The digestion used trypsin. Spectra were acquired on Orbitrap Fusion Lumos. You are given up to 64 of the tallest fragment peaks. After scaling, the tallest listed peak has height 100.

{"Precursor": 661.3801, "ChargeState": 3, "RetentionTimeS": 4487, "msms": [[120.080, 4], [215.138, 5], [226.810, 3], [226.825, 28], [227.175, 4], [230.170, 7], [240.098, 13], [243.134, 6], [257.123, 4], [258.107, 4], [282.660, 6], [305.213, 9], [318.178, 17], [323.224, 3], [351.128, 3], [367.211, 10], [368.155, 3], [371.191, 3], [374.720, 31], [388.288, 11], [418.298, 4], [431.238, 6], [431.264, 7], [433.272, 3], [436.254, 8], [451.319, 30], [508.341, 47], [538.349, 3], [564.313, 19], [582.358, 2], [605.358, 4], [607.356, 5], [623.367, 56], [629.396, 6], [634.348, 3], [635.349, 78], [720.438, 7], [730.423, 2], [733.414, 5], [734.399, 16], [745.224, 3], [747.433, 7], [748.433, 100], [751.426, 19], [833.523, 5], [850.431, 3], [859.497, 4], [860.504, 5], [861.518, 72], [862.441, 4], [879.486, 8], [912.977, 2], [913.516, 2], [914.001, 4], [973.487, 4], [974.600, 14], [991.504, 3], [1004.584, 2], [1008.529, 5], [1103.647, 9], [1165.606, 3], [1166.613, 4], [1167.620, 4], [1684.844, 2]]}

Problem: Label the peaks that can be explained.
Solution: {"y1 +K[TMTpro]": 451.319, "y2 +G": 508.341, "y3 +D": 623.367, "y4 +Q": 751.426, "y5 +Q": 879.486, "y6 +E": 1008.529, "b1 +[TMTpro]-M": 436.254, "b2 +Q": 564.313, "b3 +A": 635.349, "b4 +L": 748.433, "b5 +L": 861.518, "b6 +L": 974.600, "b7 +E": 1103.647, "y3-H2O": 605.358, "y4-H2O": 733.414, "y4-NH3": 734.399, "y4-H2O 2+": 367.211, "y5-H2O 2+": 431.238, "y6-NH3": 991.504, "b4-H2O": 730.423, "a3": 607.356, "a4": 720.438, "a5": 833.523, "int(LE-CO)": 215.138, "int(LL)": 227.175, "int(EQ-H2O)": 240.098, "int(LE)": 243.134, "int(QQ)": 257.123, "int(EQ)": 258.107, "int(LEQ)": 371.191, "intact tag": 305.213}

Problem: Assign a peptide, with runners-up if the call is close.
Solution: [TMTpro]-MQALLLEQQDGK[TMTpro]
Conf.: fairly confident, 85%
Also possible: [TMTpro]-MQALILEQQDGK[TMTpro], doubtful, 10%
The sequence fits with Ile and with Leu.

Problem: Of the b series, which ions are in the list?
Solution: b1, b2, b3, b4, b5, b6 and b7.

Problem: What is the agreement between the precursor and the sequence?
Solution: +1.1 ppm, based on a calculated m/z of 661.3794.